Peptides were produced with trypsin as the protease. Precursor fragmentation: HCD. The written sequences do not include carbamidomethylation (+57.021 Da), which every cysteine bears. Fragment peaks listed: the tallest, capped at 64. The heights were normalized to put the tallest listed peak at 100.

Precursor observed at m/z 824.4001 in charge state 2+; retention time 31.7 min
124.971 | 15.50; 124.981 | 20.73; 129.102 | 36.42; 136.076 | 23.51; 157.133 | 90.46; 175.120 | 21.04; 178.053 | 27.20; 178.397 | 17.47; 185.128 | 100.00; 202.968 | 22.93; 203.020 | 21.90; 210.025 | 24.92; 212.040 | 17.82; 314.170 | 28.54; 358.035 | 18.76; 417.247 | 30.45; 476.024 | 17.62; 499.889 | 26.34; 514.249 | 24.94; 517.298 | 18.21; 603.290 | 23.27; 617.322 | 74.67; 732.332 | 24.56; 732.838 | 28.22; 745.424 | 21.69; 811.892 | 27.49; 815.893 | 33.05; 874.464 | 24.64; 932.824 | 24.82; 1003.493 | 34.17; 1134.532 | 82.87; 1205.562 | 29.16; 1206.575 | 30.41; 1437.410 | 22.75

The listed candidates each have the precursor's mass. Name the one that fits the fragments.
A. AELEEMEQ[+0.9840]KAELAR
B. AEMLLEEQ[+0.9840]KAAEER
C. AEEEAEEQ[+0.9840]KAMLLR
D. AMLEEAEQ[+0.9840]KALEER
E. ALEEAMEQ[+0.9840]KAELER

E; ALEEAMEQ[+0.9840]KAELER. The matched b and y ions number 4 for A, 1 for B, 1 for C, 5 for D and 13 for E.

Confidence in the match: 0.99
Identified fragments: b2 (185.128), a2 (157.133), y9 (1134.532), y5 (617.322), y8 (1003.493), p-NH3²⁺ (815.893), y3 (417.247), y10 iso1 (1206.575), y10 (1205.562), b3 (314.170), y12²⁺ iso1 (732.838), b5 (514.249), y7 (874.464), y12²⁺ (732.332), y10²⁺ (603.290), y6 (745.424), y1 (175.120)